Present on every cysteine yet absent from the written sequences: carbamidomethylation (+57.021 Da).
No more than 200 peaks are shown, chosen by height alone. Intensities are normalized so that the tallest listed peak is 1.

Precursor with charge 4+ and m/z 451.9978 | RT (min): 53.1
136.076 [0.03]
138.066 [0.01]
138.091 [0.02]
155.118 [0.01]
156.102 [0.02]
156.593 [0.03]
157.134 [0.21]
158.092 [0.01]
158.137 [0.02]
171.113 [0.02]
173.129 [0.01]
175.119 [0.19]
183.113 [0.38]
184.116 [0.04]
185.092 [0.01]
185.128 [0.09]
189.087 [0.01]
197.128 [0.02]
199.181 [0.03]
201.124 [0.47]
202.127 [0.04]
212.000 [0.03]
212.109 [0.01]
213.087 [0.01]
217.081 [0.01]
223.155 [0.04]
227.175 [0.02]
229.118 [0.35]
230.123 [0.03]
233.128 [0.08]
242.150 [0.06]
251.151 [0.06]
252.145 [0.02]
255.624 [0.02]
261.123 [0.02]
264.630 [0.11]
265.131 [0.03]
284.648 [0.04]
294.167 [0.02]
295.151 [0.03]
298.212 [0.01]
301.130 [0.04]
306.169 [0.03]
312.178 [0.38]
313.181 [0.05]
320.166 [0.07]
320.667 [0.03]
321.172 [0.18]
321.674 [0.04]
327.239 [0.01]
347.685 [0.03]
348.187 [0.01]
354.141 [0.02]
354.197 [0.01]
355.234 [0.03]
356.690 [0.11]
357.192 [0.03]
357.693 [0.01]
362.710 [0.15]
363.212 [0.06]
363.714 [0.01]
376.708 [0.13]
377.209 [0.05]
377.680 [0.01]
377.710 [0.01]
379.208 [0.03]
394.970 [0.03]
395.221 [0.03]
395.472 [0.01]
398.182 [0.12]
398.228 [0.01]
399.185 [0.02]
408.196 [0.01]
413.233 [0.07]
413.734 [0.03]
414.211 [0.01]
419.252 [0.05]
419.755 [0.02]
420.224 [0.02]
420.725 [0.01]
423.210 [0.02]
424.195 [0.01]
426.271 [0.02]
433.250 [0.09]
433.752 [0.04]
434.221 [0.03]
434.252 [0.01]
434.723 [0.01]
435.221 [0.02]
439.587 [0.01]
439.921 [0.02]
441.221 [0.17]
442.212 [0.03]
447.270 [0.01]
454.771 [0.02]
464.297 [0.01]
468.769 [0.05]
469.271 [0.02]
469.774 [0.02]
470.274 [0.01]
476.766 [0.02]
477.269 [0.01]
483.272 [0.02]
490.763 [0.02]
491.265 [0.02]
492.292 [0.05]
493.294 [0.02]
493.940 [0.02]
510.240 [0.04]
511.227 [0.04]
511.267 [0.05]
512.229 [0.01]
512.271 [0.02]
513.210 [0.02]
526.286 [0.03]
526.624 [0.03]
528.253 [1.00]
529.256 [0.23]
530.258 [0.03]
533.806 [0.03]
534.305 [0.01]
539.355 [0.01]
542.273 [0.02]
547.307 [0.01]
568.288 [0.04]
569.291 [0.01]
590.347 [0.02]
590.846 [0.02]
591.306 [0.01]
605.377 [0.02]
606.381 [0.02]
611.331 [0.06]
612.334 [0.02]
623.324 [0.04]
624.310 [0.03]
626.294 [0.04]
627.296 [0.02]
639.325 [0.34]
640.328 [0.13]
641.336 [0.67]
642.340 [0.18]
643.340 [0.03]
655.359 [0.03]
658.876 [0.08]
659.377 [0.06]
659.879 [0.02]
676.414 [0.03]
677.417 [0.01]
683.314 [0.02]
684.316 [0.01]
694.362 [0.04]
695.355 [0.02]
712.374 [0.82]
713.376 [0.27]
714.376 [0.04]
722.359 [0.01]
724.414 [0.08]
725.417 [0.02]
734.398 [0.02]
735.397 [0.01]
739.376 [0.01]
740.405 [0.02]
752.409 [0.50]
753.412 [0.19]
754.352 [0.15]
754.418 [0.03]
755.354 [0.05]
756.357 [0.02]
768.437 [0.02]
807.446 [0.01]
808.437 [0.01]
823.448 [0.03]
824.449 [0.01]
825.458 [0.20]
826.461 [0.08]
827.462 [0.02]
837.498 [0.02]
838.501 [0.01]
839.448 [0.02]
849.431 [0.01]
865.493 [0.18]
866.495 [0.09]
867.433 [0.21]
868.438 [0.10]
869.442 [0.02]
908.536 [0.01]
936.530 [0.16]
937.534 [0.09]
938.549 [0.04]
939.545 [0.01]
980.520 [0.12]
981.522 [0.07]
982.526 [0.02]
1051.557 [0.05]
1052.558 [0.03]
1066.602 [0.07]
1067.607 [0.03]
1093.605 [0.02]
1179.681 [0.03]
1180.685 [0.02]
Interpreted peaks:
ion	m/z
y1 +R	175.119
y2 +H	312.178
y2^2	156.593
y3 +E	441.221
y4 +S	528.253
y4^2	264.630
y5 +L	641.336
y5^2	321.172
y6 +A	712.374
y6^2	356.690
y7 +L	825.458
y7^2	413.233
y8 +L	938.549
y10 +GA	1066.602
y10^2	533.806
y11 +L	1179.681
y11^2	590.347
y12^2 +H	658.876
y12^3	439.587
y13^2 +Y	740.405
y13^3	493.940
y14^3 +P	526.286
y14^4	394.970
b2 +LD	229.118
b5 +PYH	626.294
b6 +L	739.376
b8 +GA	867.433
b8^2	434.221
b9 +L	980.520
b9^2	490.763
b10 +L	1093.605
b10^2	547.307
y1-NH3	158.092
y2-H2O	294.167
y2-NH3	295.151
y3-H2O	423.210
y3-NH3	424.195
y3-H2O^2	212.109
y4-H2O	510.240
y4-NH3	511.227
y4-H2O^2	255.624
y5-H2O	623.324
y5-NH3	624.310
y6-H2O	694.362
y6-H2O^2	347.685
y7-H2O	807.446
y7-NH3	808.437
b8-H2O	849.431
a2	201.124
internal AL-CO	157.134
internal LG	171.113
internal DP-CO	185.092
internal AL	185.128
internal SE-CO	189.087
internal LL-CO	199.181
internal DP	213.087
internal SE	217.081
internal HL-CO	223.155
internal LL	227.175
internal PY-CO	233.128
internal LGA	242.150
internal HL	251.151
internal PY	261.123
internal ALL	298.212
internal YH	301.130
internal SEH	354.141
internal LGAL	355.234
internal HLGA	379.208
internal PYH	398.182
internal YHL	414.211
internal PYHL	511.267
internal DPYH	513.210
internal PYHLG	568.288
internal PYHLGA	639.325
imm. Y	136.076
internal AL-CO+i	158.137
a2+i	202.127
b2+i	230.123
y4^2+i	265.131
y2+i	313.181
y5^2+i	321.674
y6-H2O^2+i	348.187
y6^2+i	357.192
y6^2+2i	357.693
y14^4+i	395.221
y14^4+2i	395.472
internal PYH+i	399.185
y7^2+i	413.734
b8^2+i	434.723
y12^3+i	439.921
b9^2+i	491.265
y4-NH3+i	512.229
internal PYHL+i	512.271
y14^3+i	526.624
y4+i	529.256
y4+2i	530.258
y10^2+i	534.305
internal PYHLG+i	569.291
y11^2+i	590.846
b5+i	627.296
internal PYHLGA+i	640.328
y5+i	642.340
y5+2i	643.340
y12^2+i	659.377
y12^2+2i	659.879
y6+i	713.376
y6+2i	714.376
y7+i	826.461
y7+2i	827.462
b8+i	868.438
b8+2i	869.442
y8+i	939.545
b9+i	981.522
b9+2i	982.526
y10+i	1067.607
y11+i	1180.685
Peptide call: LDPYHLGALLALSEHR (confident)
Chemical formula: C82H129N23O23; Theoretical neutral mass: 1803.9632 Da; Precursor error: -0.6 ppm; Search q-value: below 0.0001; Residues whose order the peaks leave open: L1-D2, G7-A8

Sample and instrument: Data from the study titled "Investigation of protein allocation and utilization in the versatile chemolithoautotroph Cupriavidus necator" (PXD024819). The material is from Cupriavidus necator H16. Experimental condition: strain: H16 (DSM 428); genome: GCA_000009285.2; material: whole cells; setting: chemostat steady state; medium: minimal medium, ammonium limitation (fructose carbon source); dilution rate: 0.20 per hour. The protein sample was treated with trypsin for digestion. How were the spectra acquired? On Q Exactive HF, using HCD.